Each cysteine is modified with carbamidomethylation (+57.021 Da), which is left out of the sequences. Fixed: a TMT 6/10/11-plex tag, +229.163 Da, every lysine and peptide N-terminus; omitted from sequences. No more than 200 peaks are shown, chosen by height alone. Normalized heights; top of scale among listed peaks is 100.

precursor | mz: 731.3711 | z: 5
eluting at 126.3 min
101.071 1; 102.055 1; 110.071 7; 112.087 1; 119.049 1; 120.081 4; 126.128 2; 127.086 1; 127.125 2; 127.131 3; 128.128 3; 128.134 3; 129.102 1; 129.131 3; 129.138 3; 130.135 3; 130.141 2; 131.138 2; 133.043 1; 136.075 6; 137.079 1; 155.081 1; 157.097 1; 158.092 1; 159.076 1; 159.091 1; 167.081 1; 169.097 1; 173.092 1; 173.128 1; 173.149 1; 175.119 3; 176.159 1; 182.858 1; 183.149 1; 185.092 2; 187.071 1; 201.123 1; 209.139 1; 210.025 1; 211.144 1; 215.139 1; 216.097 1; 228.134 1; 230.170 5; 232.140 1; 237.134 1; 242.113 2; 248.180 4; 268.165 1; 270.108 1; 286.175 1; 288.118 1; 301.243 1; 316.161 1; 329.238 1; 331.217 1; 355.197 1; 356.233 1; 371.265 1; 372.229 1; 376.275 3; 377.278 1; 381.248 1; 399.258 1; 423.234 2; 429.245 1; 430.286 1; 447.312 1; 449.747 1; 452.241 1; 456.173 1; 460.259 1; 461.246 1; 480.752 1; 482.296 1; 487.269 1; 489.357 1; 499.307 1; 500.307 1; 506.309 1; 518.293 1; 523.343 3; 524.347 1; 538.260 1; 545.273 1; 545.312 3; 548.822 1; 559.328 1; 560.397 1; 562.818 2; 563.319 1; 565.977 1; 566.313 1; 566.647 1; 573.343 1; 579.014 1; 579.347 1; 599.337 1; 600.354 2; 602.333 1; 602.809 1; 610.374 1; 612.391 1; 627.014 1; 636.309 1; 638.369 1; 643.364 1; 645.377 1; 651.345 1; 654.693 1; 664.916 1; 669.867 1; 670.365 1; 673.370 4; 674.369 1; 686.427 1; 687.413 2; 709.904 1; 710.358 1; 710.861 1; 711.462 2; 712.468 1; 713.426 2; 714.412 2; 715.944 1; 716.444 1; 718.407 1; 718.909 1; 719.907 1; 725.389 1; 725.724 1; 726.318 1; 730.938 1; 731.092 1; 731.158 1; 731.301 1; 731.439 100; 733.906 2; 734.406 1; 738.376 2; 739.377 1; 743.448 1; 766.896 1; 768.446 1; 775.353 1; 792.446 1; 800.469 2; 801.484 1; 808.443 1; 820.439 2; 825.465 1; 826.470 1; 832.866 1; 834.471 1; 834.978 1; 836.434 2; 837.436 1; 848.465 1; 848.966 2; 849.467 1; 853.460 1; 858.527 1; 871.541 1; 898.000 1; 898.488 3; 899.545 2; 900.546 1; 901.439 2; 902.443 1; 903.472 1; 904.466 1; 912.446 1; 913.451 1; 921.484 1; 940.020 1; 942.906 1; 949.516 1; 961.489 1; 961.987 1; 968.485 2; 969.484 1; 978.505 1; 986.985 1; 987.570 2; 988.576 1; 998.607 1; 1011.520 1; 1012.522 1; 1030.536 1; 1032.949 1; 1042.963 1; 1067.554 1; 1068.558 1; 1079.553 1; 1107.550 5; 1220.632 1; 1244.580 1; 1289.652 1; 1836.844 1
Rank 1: TEIIGGVVVQTPISQNGGDGQEGCEPGTHAFLR
Chance of being right: 90%
Mods: only the fixed ones
Formula: C153[13C]4H251N44[15N]O53S
Calculated monoisotopic mass: 3651.8154 Da
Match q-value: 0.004
From protein: Pleckstrin homology domain-containing family A member 2 (Plekha2, Q9ERS5)
Location: 148-180
Species: Mus musculus
Measured neutral mass: 3651.819 Da
Residues whose order the peaks leave open: V9-E22, G23-E25, P26-T28, A30-L32
Assigned peaks:
immonium Q	101.071
immonium E	102.055
immonium H	110.071
immonium R-NH3	112.087
immonium F	120.081
tag reporter	126.128
tag reporter	127.125
tag reporter	127.131
tag reporter	128.128
tag reporter	128.134
tag reporter	129.131
tag reporter	129.138
tag reporter	130.135
tag reporter	130.141
tag reporter	131.138
immonium C(cam)	133.043
y1-NH3	158.092
y1	175.119
cleaved tag	230.170
b1	331.217
y8^2+	449.747
b2	460.259
y4	506.309
b3	573.343
y5	643.364
b4	686.427
b5	743.448
b6	800.469
a7	871.541
y8	898.488
b7	899.545
b7 13C	900.546
y18-NH3^2+	942.906
b8	998.607
y11	1244.580

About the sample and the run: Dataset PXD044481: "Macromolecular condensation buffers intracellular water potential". Organism: Mus musculus. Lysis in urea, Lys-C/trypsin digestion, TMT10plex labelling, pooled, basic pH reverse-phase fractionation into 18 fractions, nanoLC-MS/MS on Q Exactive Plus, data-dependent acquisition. Protease used: trypsin. Which fragmentation method? HCD.